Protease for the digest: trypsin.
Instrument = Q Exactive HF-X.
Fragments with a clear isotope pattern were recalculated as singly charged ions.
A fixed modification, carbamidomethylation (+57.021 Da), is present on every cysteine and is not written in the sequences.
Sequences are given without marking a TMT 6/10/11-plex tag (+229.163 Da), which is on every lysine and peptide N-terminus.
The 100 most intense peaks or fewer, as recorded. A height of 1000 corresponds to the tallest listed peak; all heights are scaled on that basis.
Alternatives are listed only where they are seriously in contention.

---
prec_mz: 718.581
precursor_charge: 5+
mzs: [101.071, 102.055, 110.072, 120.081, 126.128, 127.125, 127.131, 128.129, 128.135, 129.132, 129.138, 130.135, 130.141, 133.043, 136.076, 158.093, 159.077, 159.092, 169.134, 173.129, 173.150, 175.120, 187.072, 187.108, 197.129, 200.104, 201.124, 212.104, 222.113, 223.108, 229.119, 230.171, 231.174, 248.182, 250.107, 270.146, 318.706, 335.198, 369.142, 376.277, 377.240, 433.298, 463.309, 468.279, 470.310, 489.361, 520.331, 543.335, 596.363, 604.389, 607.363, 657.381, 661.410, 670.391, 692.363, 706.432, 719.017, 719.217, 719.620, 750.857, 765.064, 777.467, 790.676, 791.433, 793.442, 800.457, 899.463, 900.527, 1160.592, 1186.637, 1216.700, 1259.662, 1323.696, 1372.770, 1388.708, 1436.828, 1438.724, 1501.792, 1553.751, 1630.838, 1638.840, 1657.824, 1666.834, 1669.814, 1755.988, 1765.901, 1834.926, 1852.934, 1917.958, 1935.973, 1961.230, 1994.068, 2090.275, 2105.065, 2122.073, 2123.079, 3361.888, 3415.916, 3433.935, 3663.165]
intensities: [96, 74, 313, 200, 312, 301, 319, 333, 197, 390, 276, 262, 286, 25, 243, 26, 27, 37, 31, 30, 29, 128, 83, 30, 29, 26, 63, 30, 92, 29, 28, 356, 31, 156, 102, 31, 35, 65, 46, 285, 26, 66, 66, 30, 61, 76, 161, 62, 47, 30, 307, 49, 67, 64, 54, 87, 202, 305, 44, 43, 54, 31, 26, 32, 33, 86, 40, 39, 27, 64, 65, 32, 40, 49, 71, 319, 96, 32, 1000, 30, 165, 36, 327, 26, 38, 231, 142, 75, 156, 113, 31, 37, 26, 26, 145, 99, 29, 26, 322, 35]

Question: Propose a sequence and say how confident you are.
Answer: FCKYEHDDIVSTVSVLSSGTQAVSGSK
Probability: 99%

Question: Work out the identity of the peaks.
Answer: 101.07 immonium Q | 102.06 immonium E | 110.07 immonium H | 120.08 immonium F | 126.13 reporter ion | 127.13 reporter ion | 127.13 reporter ion | 128.13 reporter ion | 128.14 reporter ion | 129.13 reporter ion | 129.14 reporter ion | 130.14 reporter ion | 130.14 reporter ion | 133.04 immonium C(cam) | 136.08 immonium Y | 159.08 internal-GT | 173.13 internal-TV-CO | 187.11 internal-VS | 200.10 internal-QA | 201.12 internal-TV | 229.12 internal-DI | 230.17 tag ion | 231.17 tag ion M+1 | 376.28 y(1) | 377.24 b(1) | 463.31 y(2) | 520.33 y(3) | 607.36 y(4) | 706.43 y(5) | 777.47 y(6) | 1186.64 b(5) | 1323.70 b(6) | 1438.72 b(7) | 1553.75 b(8) | 1638.84 a(9) | 1666.83 b(9) | 1765.90 b(10) | 1834.93 b(11)-H2O | 1852.93 b(11) | 1935.97 b(12)-H2O | 2122.07 b(14)-H2O | 2123.08 b(14)-H2O M+1

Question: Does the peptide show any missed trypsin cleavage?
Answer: 1, after K3.